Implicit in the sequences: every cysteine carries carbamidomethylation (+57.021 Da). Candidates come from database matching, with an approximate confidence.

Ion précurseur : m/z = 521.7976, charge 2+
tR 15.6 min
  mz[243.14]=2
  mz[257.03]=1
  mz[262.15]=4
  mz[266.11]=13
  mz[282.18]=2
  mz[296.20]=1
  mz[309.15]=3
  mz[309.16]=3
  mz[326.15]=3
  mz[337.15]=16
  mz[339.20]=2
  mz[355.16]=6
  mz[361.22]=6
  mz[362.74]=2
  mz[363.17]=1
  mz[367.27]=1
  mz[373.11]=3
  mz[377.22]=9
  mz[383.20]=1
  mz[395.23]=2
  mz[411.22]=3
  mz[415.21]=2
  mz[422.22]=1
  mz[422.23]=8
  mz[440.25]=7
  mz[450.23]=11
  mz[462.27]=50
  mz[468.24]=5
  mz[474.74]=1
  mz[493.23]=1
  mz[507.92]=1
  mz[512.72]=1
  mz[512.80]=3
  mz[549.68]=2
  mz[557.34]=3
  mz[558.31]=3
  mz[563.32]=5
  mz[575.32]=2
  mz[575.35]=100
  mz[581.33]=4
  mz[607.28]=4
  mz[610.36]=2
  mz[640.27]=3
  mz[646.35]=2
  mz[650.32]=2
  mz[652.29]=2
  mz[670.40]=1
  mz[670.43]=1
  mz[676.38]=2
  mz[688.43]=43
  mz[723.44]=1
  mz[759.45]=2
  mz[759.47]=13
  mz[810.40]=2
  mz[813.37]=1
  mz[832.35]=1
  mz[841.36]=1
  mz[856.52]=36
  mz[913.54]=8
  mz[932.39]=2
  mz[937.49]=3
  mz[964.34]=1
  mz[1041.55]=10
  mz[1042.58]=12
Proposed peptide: EGPALLTVSR (0.99)
Formula: C45H79N13O15 | Monoisotopic mass: 1041.5819 Da | Precursor error: -1.2 ppm | Intensity explained: 77% | Backbone bonds with an ion: 8 of 9
Explained peaks: y2 +SR 262.15, y3 +V 361.22, y4 +T 462.27, y5 +L 575.35, y6 +L 688.43, y7 +A 759.47, y8 +P 856.52, y9 +G 913.54, b4 355.16, b5 +L 468.24, b6 +L 581.33, y5-H2O 557.34, y6-H2O 670.43, b3-H2O 266.11, b4-H2O 337.15, b5-H2O 450.23, b6-H2O 563.32, a5 440.25, prec-H2O^2 512.80, prec 1042.58, int PAL 282.18, int GPAL 339.20

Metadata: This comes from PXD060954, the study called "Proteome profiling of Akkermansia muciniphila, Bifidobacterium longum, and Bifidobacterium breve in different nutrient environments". Taxonomy: Akkermansia muciniphila ATCC BAA-835. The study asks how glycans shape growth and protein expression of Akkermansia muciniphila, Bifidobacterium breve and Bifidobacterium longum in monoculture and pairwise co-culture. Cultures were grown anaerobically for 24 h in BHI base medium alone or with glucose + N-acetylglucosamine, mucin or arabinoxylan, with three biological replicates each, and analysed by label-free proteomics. Experimental condition: strain: ATCC BAA-835; treatment: monoculture; medium: BHI base medium; material: cell pellet; time: 24 h. The digest was prepared with trypsin. MS/MS acquired on timsTOF Pro.